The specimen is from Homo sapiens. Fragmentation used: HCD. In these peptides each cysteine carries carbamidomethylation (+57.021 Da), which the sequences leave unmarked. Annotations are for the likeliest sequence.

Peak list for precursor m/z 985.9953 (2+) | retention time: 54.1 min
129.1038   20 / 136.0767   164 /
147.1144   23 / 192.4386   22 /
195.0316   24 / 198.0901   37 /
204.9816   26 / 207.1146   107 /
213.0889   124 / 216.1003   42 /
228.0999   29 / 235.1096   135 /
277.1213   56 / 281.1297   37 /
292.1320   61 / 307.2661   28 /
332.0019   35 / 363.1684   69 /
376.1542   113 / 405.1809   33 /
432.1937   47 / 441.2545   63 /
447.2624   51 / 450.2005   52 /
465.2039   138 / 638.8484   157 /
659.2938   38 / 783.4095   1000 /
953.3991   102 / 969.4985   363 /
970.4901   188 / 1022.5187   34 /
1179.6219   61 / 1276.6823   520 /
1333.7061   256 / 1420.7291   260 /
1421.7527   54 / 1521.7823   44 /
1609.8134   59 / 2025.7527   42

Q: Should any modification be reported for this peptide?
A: Nope.

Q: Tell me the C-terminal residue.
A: K, lysine.

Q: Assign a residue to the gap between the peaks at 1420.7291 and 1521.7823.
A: For a gap of 101.0532, the match is threonine (T), with residue mass 101.0477.

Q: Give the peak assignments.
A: 147.1144 = y1, 441.2545 = y3, 783.4095 = y7, 969.4985 = y8, 1179.6219 = y10, 1276.6823 = y11, 638.8484 = y11(2+), 1333.7061 = y12, 1420.7291 = y13, 1521.7823 = y14, 235.1096 = b2, 363.1684 = b3, 450.2005 = b4, 129.1038 = y1-18, 432.1937 = b4-18, 207.1146 = a2, 198.0901 = int(QS-18), 216.1003 = int(QS), 292.1320 = int(YQ), 136.0767 = Imm-Y

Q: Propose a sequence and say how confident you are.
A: AYQSTSGPPIWPGSTFFK (0.99)

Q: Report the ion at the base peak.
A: Assignment for m/z 783.4095: y7, i.e. the last 7 residues (PGSTFFK), charge 1+.